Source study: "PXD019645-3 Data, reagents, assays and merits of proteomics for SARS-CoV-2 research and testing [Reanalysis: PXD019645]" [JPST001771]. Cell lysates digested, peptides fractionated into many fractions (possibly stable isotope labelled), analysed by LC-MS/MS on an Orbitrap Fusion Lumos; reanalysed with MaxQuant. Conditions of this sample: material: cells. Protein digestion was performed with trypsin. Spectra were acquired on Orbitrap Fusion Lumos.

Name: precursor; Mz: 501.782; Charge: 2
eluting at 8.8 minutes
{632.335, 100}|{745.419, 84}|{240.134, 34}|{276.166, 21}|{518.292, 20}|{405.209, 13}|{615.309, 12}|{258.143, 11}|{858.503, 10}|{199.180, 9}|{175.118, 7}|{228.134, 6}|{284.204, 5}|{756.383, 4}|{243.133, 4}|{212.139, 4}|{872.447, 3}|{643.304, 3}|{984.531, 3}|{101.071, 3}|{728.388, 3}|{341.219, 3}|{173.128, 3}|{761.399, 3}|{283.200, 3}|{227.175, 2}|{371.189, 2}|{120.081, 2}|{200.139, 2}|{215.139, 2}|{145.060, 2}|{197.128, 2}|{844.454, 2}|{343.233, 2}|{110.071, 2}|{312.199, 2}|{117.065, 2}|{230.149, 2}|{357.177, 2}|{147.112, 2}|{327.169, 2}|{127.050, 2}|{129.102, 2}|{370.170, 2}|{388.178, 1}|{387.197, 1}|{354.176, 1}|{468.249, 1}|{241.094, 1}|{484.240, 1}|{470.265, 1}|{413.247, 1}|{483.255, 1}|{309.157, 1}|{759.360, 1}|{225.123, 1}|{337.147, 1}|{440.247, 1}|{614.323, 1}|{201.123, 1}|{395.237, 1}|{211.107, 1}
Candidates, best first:
1. GSIINLETR (near certain)
Matched intensity: 84%
Bonds covered: 7 of 8
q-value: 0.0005
Neutral mass: 1001.549 Da
Order not fixed by the main ion series: G1-S2
Peak identities:
{632.335, 100} (y5)|{745.419, 84} (y6)|{240.134, 34} (b3-H2O)|{276.166, 21} (y2)|{518.292, 20} (y4)|{405.209, 13} (y3)|{615.309, 12} (y5-NH3)|{258.143, 11} (b3)|{858.503, 10} (y7)|{199.180, 9} (internal II-CO)|{175.118, 7} (y1)|{228.134, 6} (internal IN)|{284.204, 5} (unknown)|{756.383, 4} (unknown)|{243.133, 4} (internal LE)|{212.139, 4} (unknown)|{872.447, 3} (unknown)|{643.304, 3} (unknown)|{984.531, 3} (unknown)|{101.071, 3} (unknown)|{728.388, 3} (y6-NH3)|{341.219, 3} (internal IIN)|{173.128, 3} (internal SI-CO)|{761.399, 3} (unknown)|{283.200, 3} (unknown)|{227.175, 2} (internal II)|{371.189, 2} (unknown)|{120.081, 2} (unknown)|{200.139, 2} (internal IN-CO)|{215.139, 2} (internal LE-CO)|{145.060, 2} (b2)|{197.128, 2} (unknown)|{844.454, 2} (unknown)|{343.233, 2} (unknown)|{110.071, 2} (unknown)|{312.199, 2} (unknown)|{117.065, 2} (a2)|{230.149, 2} (a3)|{357.177, 2} (internal NLE)|{147.112, 2} (unknown)|{327.169, 2} (unknown)|{127.050, 2} (b2-H2O)|{129.102, 2} (unknown)|{370.170, 2} (unknown)|{388.178, 1} (y3-NH3)|{387.197, 1} (y3-H2O)|{354.176, 1} (unknown)|{468.249, 1} (b5-NH3)|{241.094, 1} (unknown)|{484.240, 1} (unknown)|{470.265, 1} (unknown)|{413.247, 1} (unknown)|{483.255, 1} (unknown)|{309.157, 1} (unknown)|{759.360, 1} (unknown)|{225.123, 1} (internal LE-H2O)|{337.147, 1} (unknown)|{440.247, 1} (unknown)|{614.323, 1} (y5-H2O)|{201.123, 1} (internal SI)|{395.237, 1} (unknown)|{211.107, 1} (unknown)